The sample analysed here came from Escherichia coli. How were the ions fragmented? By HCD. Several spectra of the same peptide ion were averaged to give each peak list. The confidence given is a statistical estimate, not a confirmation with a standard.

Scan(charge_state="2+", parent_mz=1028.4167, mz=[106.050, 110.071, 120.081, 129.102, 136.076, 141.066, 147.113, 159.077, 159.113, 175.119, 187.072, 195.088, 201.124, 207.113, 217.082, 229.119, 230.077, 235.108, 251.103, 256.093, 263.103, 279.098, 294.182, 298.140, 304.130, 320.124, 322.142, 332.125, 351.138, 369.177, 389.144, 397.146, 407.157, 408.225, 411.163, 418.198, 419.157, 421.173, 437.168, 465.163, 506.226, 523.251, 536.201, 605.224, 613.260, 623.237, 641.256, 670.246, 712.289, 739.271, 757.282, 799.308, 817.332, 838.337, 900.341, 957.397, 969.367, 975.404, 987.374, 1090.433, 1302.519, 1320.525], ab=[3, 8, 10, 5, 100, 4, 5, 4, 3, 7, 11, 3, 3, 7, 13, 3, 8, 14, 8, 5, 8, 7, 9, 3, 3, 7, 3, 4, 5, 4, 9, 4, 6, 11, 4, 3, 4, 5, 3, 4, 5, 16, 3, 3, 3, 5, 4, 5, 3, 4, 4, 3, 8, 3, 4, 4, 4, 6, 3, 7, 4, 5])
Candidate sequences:
  ADYADSLTEN[+0.9840]GTHGSDSVES 90%
Elemental formula: C82H122N22O40; Share of listed intensity explained: 59%; Protein match: Nucleoside diphosphate kinase (ndk, P0A763); Residues: 105-124; Organism: Escherichia coli; Order taken from the database: A1-D2, Y3-A4, T8-E9, G11-T12, H13-E19
Peaks accounted for: 106.050 y1 | 817.332 y8 | 975.404 y10 | 1090.433 y11 | 1320.525 y13 | 187.072 b2 | 421.173 b4 | 536.201 b5 | 623.237 b6 | 217.082 y2-H2O | 957.397 y10-H2O | 1302.519 y13-H2O | 332.125 b3-H2O | 605.224 b6-H2O | 159.077 a2 | 322.142 a3 | 195.088 int. HG | 201.124 int. SL | 207.113 int. YA-CO | 229.119 int. VE | 235.108 int. YA | 251.103 int. DY-CO | 279.098 int. DY | 397.146 int. HGSD | 411.163 int. N[+0.9840]GTH | 437.168 int. YADS | 465.163 int. DYAD | 110.071 imm. H | 136.076 imm. Y